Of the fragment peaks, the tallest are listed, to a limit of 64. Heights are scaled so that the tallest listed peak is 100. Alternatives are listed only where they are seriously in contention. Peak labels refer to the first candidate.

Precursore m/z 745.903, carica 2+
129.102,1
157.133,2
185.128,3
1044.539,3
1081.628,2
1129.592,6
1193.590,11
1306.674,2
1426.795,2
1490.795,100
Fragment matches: y10+ at 1193.59; y11+ at 1306.67; b2+ at 185.13; b10+ at 1081.63; y10-CH4SO+ at 1129.59; a2+ at 157.13; precursor+ at 1490.80
Leading candidate: ALLPSVKEDKM[Oxidation]LM
Estimated confidence: moderate, 70%
Could also be: ALLPSVKEDKMLM[Oxidation] - very weak, 20%
Too few site-determining ions to place the modification firmly.
From protein: Exostosin-like 2 (EXTL2, Q9UBQ6) | Position in protein: 38-50 | Measured neutral mass: 1489.791 Da

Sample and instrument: Origin (species): Homo sapiens. Keep in mind that nobody digested this sample with a protease before measuring it. Instrument | Orbitrap Fusion.